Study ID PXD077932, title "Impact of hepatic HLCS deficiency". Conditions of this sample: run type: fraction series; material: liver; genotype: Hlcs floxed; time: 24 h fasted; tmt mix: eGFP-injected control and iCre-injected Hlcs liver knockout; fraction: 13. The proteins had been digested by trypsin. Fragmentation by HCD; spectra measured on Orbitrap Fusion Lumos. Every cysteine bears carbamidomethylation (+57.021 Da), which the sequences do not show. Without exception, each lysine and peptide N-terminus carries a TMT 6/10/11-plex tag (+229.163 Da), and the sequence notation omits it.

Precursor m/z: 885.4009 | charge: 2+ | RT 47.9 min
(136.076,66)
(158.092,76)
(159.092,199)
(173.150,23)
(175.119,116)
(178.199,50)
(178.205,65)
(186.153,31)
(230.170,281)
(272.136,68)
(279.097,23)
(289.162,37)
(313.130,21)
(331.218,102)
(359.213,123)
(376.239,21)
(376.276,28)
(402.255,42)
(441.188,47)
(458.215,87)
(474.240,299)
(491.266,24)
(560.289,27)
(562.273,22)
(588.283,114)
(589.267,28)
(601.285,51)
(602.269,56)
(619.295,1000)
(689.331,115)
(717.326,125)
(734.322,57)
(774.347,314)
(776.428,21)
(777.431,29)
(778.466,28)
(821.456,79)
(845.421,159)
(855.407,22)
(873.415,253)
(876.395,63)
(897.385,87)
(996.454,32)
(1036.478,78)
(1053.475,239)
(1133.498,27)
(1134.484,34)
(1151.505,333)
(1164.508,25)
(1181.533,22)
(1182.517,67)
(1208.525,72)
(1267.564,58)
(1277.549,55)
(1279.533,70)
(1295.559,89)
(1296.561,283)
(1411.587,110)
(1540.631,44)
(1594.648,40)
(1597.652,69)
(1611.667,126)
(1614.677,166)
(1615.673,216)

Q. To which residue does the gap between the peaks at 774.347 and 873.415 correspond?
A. They sit 99.068 apart, and that matches valine (V) (residue mass 99.068).

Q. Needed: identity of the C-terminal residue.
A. Arginine, written R.

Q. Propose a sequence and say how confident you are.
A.
- EDNEGVYN[Deamidated]GSWGGR [confident, 99%]

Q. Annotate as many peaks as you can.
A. y1 +R at 175.12; y3 +GG at 289.16; y5 +SW at 562.27; y6 +G at 619.30; y7 +N[Deamidated] at 734.32; y8 +Y at 897.39; y9 +V at 996.45; y10 +G at 1053.48; y11 +E at 1182.52; y12 +N at 1296.56; y13 +D at 1411.59; b1 +E at 359.21; b2 +D at 474.24; b3 +N at 588.28; b4 +E at 717.33; b5 +G at 774.35; b6 +V at 873.42; b7 +Y at 1036.48; b8 +N[Deamidated] at 1151.51; b9 +G at 1208.53; b10 +S at 1295.56; y1-NH3 at 158.09; y3-NH3 at 272.14; y4-NH3 at 458.22; y6-H2O at 601.29; y6-NH3 at 602.27; y11-H2O at 1164.51; y12-NH3 at 1279.53; b6-H2O at 855.41; b8-H2O at 1133.50; b8-NH3 at 1134.48; b10-H2O at 1277.55; a1 at 331.22; a3 at 560.29; a4 at 689.33; a6 at 845.42; a10 at 1267.56; precursor-H2O++ at 876.40; internal-YN[Deamidated] at 279.10; immonium Y at 136.08; immonium W at 159.09; cleaved tag at 230.17

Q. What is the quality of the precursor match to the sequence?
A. From the calculated m/z, 885.4000, an error of +1.0 ppm follows.

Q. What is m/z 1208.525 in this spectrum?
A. mz=1208.525; ion=b9; description=the first 9 residues (EDNEGVYNG), charge 1+

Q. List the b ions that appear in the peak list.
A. b1, b2, b3, b4, b5, b6, b7, b8, b9 and b10.

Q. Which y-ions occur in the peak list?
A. y1, y3, y5, y6, y7, y8, y9, y10, y11, y12 and y13.